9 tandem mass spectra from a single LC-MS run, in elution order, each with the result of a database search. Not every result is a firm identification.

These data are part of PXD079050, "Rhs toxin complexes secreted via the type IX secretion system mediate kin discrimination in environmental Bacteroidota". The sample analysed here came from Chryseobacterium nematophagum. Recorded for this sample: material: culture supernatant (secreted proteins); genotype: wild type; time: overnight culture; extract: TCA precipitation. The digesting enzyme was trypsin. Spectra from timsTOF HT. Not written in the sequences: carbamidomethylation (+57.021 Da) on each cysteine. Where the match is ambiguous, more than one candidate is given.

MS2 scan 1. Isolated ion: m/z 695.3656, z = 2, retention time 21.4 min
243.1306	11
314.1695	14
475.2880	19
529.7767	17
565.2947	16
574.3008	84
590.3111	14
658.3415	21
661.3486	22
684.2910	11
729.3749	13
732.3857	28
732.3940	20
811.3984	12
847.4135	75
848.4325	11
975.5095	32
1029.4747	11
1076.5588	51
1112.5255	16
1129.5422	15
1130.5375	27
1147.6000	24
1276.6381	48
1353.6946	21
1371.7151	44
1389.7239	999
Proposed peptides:
1) LEATKDAAN(+0.98)NTLK | 0.90
2) LEATKDAANN(+0.98)TLK | 0.10
Modified residues: deamidation on N9 | Error: +1.4 ppm | Bond coverage: 11 of 12
Matched peaks for the leading candidate:
243.1306	11	b2
314.1695	14	b3
475.2880	19	y4
529.7767	17	y10-H2O²⁺
565.2947	16	y11-H2O²⁺
574.3008	84	y11²⁺
590.3111	14	y5
658.3415	21	b6
661.3486	22	y6
684.2910	11	?
729.3749	13	b7
732.3857	28	y7
732.3940	20	?
811.3984	12	?
847.4135	75	y8
848.4325	11	?
975.5095	32	y9
1029.4747	11	b10
1076.5588	51	y10
1112.5255	16	b11-H2O
1129.5422	15	?
1130.5375	27	b11
1147.6000	24	y11
1276.6381	48	y12
1353.6946	21	?
1371.7151	44	?
1389.7239	999	p

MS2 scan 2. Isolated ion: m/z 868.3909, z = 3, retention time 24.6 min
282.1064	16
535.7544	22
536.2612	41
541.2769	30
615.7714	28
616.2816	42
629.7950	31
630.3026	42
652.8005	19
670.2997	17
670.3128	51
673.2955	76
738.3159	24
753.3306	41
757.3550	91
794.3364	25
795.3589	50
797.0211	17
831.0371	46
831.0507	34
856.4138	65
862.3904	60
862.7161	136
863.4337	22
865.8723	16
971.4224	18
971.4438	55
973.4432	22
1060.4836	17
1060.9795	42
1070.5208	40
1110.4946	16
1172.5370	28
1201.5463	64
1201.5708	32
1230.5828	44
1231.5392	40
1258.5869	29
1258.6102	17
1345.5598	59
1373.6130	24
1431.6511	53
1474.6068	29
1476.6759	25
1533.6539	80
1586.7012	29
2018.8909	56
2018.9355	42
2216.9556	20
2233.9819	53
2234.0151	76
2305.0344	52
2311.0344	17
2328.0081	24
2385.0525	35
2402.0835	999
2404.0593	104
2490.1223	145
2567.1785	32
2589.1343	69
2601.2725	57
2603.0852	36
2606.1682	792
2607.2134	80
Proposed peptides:
1) NSPANTSTKDLEN(+0.98)CVDVSEHQEK | 0.99
Modified residues: deamidation on N13 | Error: +2.1 ppm | Bond coverage: 16 of 22
Matched peaks:
282.1064	16	b3-NH3
535.7544	22	y9²⁺
536.2612	41	?
541.2769	30	y4
615.7714	28	y10²⁺
616.2816	42	?
629.7950	31	b12²⁺
630.3026	42	b12²⁺+i
652.8005	19	?
670.2997	17	?
670.3128	51	y5
673.2955	76	y11²⁺
738.3159	24	?
753.3306	41	?
757.3550	91	y6
794.3364	25	y13²⁺
795.3589	50	?
797.0211	17	?
831.0371	46	?
831.0507	34	?
856.4138	65	y7
862.3904	60	p-H2O³⁺
862.7161	136	p-NH3³⁺
863.4337	22	?
865.8723	16	b16-NH3²⁺
971.4224	18	?
971.4438	55	y8
973.4432	22	?
1060.4836	17	y18²⁺
1060.9795	42	?
1070.5208	40	y9
1110.4946	16	?
1172.5370	28	?
1201.5463	64	y21²⁺
1201.5708	32	?
1230.5828	44	?
1231.5392	40	?
1258.5869	29	b12
1258.6102	17	?
1345.5598	59	y11
1373.6130	24	b13
1431.6511	53	?
1474.6068	29	y12
1476.6759	25	?
1533.6539	80	b14
1586.7012	29	?
2018.8909	56	y17
2018.9355	42	?
2216.9556	20	y19-NH3
2233.9819	53	y19
2234.0151	76	?
2305.0344	52	y20
2311.0344	17	?
2328.0081	24	b21
2385.0525	35	y21-NH3
2402.0835	999	y21
2404.0593	104	?
2490.1223	145	?
2567.1785	32	?
2589.1343	69	?
2601.2725	57	?
2603.0852	36	?
2606.1682	792	?
2607.2134	80	?

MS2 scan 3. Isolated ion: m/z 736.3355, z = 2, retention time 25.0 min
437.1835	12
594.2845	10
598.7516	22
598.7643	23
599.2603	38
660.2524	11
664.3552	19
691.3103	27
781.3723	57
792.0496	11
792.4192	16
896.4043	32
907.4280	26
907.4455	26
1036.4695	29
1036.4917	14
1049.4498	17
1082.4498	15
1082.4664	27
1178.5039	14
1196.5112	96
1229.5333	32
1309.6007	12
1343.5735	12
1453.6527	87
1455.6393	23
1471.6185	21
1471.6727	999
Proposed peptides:
1) KNFGEN(+0.98)GEATFEK | 0.99
Modified residues: deamidation on N6 | Error: -4.2 ppm | Bond coverage: 7 of 12
Matched peaks:
437.1835	12	?
594.2845	10	?
598.7516	22	?
598.7643	23	b11²⁺
599.2603	38	?
660.2524	11	?
664.3552	19	?
691.3103	27	b6
781.3723	57	y7
792.0496	11	?
792.4192	16	?
896.4043	32	y8
907.4280	26	?
907.4455	26	?
1036.4695	29	?
1036.4917	14	?
1049.4498	17	b10
1082.4498	15	?
1082.4664	27	y10
1178.5039	14	b11-H2O
1196.5112	96	b11
1229.5333	32	y11
1309.6007	12	?
1343.5735	12	y12
1453.6527	87	?
1455.6393	23	?
1471.6185	21	?
1471.6727	999	p

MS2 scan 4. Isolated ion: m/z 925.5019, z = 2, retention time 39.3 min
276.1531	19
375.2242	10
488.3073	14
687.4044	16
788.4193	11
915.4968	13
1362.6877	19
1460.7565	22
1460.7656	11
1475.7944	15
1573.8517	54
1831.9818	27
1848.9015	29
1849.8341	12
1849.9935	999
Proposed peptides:
1) YILSDNTQ(+0.98)KVAQIVKQ(+0.98) | 0.50
2) YILSDN(+0.98)TQKVAQIVKQ(+0.98) | 0.30
Matched peaks for the leading candidate:
276.1531	19	y2
375.2242	10	y3
488.3073	14	y4
687.4044	16	y6
788.4193	11	?
915.4968	13	?
1362.6877	19	b12
1460.7565	22	y13
1460.7656	11	?
1475.7944	15	?
1573.8517	54	y14
1831.9818	27	?
1848.9015	29	?
1849.8341	12	?
1849.9935	999	p

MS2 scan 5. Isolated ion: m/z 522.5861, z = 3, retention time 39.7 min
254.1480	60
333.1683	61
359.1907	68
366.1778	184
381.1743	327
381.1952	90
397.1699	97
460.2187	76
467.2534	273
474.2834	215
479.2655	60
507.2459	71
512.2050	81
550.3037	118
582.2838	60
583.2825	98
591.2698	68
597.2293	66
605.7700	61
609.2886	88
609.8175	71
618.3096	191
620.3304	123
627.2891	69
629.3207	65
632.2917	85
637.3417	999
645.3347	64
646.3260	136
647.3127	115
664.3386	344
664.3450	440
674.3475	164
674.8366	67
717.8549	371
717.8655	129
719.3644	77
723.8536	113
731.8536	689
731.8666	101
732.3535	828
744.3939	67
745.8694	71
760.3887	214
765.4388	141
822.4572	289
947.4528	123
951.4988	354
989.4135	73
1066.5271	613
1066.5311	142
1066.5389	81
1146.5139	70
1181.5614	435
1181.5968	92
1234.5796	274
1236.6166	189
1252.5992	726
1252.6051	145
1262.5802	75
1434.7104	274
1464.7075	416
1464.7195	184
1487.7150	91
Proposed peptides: no confident match

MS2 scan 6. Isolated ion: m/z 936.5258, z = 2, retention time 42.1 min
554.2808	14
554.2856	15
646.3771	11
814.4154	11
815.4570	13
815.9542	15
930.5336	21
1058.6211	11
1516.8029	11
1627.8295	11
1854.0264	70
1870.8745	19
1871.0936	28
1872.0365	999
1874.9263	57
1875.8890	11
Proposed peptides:
1) EIISQ(+0.98)LEKGQVLEGTVK | 0.85
Modified residues: deamidation on Q5 | Error: +6.3 ppm | Bond coverage: 5 of 16
Matched peaks:
554.2808	14	b5-H2O
554.2856	15	?
646.3771	11	y6
814.4154	11	b7
815.4570	13	y15²⁺
815.9542	15	y15²⁺+i
930.5336	21	y9
1058.6211	11	y10
1516.8029	11	y14
1627.8295	11	?
1854.0264	70	?
1870.8745	19	?
1871.0936	28	?
1872.0365	999	p
1874.9263	57	?
1875.8890	11	?

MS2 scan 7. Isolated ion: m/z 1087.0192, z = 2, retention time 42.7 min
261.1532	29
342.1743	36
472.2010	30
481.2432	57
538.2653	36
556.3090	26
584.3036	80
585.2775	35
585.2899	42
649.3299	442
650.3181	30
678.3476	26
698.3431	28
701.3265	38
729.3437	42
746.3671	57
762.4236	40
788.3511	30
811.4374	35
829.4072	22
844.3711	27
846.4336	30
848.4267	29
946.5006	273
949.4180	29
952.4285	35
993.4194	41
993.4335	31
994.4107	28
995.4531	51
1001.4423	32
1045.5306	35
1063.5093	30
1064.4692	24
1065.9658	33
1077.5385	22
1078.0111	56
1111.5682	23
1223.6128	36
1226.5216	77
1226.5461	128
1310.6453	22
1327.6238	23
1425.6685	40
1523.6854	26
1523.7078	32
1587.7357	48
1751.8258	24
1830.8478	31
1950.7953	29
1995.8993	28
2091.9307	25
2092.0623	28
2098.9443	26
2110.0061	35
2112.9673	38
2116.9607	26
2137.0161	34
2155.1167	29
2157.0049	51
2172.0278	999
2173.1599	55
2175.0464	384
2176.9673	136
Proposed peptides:
1) N(+0.98)NIEIYNSNYPSLPAGYGGK picked at isotope +1 | 0.65
2) NNIEIYN(+0.98)SNYPSLPAGYGGK picked at isotope +1 | 0.20
Matched peaks for the leading candidate:
261.1532	29	y3
342.1743	36	?
472.2010	30	b4
481.2432	57	y5
538.2653	36	?
556.3090	26	?
584.3036	80	?
585.2775	35	?
585.2899	42	b5
649.3299	442	y7
650.3181	30	?
678.3476	26	?
698.3431	28	?
701.3265	38	?
729.3437	42	?
746.3671	57	?
762.4236	40	y8
788.3511	30	?
811.4374	35	?
829.4072	22	?
844.3711	27	b7-H2O
846.4336	30	?
848.4267	29	?
946.5006	273	y10
949.4180	29	b8
952.4285	35	?
993.4194	41	?
993.4335	31	?
994.4107	28	?
995.4531	51	?
1001.4423	32	?
1045.5306	35	?
1063.5093	30	?
1064.4692	24	?
1065.9658	33	?
1077.5385	22	?
1078.0111	56	p-NH3²⁺
1111.5682	23	?
1223.6128	36	y12
1226.5216	77	b10
1226.5461	128	?
1310.6453	22	y13
1327.6238	23	?
1425.6685	40	?
1523.6854	26	?
1523.7078	32	b13
1587.7357	48	y15
1751.8258	24	?
1830.8478	31	?
1950.7953	29	?
1995.8993	28	?
2091.9307	25	?
2092.0623	28	?
2098.9443	26	?
2110.0061	35	?
2112.9673	38	?
2116.9607	26	?
2137.0161	34	?
2155.1167	29	?
2157.0049	51	?
2172.0278	999	p
2173.1599	55	?
2175.0464	384	?
2176.9673	136	?

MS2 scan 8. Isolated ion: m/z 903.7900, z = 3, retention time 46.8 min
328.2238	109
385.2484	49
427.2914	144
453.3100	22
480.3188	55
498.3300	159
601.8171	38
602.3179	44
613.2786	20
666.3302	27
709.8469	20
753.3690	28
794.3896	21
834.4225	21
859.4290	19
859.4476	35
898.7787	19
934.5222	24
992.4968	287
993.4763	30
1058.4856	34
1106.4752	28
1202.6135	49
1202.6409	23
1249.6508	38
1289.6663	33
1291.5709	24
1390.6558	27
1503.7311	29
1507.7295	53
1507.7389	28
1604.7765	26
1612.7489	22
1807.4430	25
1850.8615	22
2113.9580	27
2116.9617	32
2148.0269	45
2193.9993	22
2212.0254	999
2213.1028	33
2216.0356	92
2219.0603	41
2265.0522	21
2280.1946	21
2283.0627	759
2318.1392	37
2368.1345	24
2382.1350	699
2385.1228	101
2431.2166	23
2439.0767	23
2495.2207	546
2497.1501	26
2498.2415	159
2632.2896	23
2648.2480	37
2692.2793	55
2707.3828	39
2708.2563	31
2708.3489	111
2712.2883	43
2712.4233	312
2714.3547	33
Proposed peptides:
1) TLIVAPYTTHCYSPLPTQCLM(+15.99)VK | 0.75
Matched peaks:
328.2238	109	b3
385.2484	49	?
427.2914	144	b4
453.3100	22	?
480.3188	55	b5-H2O
498.3300	159	b5
601.8171	38	y10²⁺
602.3179	44	y10²⁺+i
613.2786	20	?
666.3302	27	y5
709.8469	20	?
753.3690	28	?
794.3896	21	y6
834.4225	21	?
859.4290	19	b15²⁺
859.4476	35	?
898.7787	19	?
934.5222	24	?
992.4968	287	y8
993.4763	30	?
1058.4856	34	?
1106.4752	28	?
1202.6135	49	?
1202.6409	23	?
1249.6508	38	?
1289.6663	33	y11
1291.5709	24	?
1390.6558	27	?
1503.7311	29	?
1507.7295	53	b13
1507.7389	28	?
1604.7765	26	b14
1612.7489	22	y13
1807.4430	25	?
1850.8615	22	y15
2113.9580	27	?
2116.9617	32	?
2148.0269	45	y18-CH4SO
2193.9993	22	y18-H2O
2212.0254	999	y18
2213.1028	33	?
2216.0356	92	?
2219.0603	41	y19-CH4SO
2265.0522	21	y19-H2O
2280.1946	21	?
2283.0627	759	y19
2318.1392	37	y20-CH4SO
2368.1345	24	?
2382.1350	699	y20
2385.1228	101	?
2431.2166	23	y21-CH4SO
2439.0767	23	?
2495.2207	546	y21
2497.1501	26	?
2498.2415	159	?
2632.2896	23	?
2648.2480	37	?
2692.2793	55	?
2707.3828	39	?
2708.2563	31	?
2708.3489	111	?
2712.2883	43	?
2712.4233	312	?
2714.3547	33	?

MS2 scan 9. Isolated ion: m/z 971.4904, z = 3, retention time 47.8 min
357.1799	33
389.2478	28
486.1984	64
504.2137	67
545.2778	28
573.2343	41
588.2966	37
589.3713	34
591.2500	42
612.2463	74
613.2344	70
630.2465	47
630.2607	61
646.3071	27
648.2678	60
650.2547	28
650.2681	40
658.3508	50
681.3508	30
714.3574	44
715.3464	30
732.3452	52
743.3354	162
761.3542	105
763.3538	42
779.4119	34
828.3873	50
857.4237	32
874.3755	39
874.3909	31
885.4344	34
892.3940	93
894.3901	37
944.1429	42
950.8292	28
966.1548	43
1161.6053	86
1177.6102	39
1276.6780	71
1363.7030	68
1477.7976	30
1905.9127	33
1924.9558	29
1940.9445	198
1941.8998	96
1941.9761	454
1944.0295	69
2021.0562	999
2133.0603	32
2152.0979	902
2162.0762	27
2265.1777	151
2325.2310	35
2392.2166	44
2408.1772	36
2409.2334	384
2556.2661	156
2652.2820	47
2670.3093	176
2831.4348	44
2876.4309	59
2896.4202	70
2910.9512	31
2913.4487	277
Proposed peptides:
1) EINM(+15.99)SGIMPGNYIISVETQTQ(+0.98)TVNKK | 0.45
2) EINM(+15.99)SGIMPGNYIISVETQ(+0.98)TQTVNKK | 0.40
Matched peaks for the leading candidate:
357.1799	33	b3
389.2478	28	y3
486.1984	64	b4-H2O
504.2137	67	b4
545.2778	28	?
573.2343	41	b5-H2O
588.2966	37	?
589.3713	34	y5
591.2500	42	b5
612.2463	74	?
613.2344	70	?
630.2465	47	?
630.2607	61	b6-H2O
646.3071	27	?
648.2678	60	b6
650.2547	28	?
650.2681	40	?
658.3508	50	?
681.3508	30	?
714.3574	44	?
715.3464	30	?
732.3452	52	?
743.3354	162	b7-H2O
761.3542	105	b7
763.3538	42	?
779.4119	34	?
828.3873	50	?
857.4237	32	?
874.3755	39	b8-H2O
874.3909	31	?
885.4344	34	?
892.3940	93	b8
894.3901	37	?
944.1429	42	?
950.8292	28	?
966.1548	43	?
1161.6053	86	y21²⁺
1177.6102	39	y10
1276.6780	71	y11
1363.7030	68	y12
1477.7976	30	?
1905.9127	33	?
1924.9558	29	?
1940.9445	198	?
1941.8998	96	?
1941.9761	454	?
1944.0295	69	?
2021.0562	999	y18
2133.0603	32	?
2152.0979	902	y19
2162.0762	27	?
2265.1777	151	y20
2325.2310	35	?
2392.2166	44	y22-NH3
2408.1772	36	?
2409.2334	384	y22
2556.2661	156	y23
2652.2820	47	y24-H2O
2670.3093	176	y24
2831.4348	44	?
2876.4309	59	?
2896.4202	70	?
2910.9512	31	?
2913.4487	277	?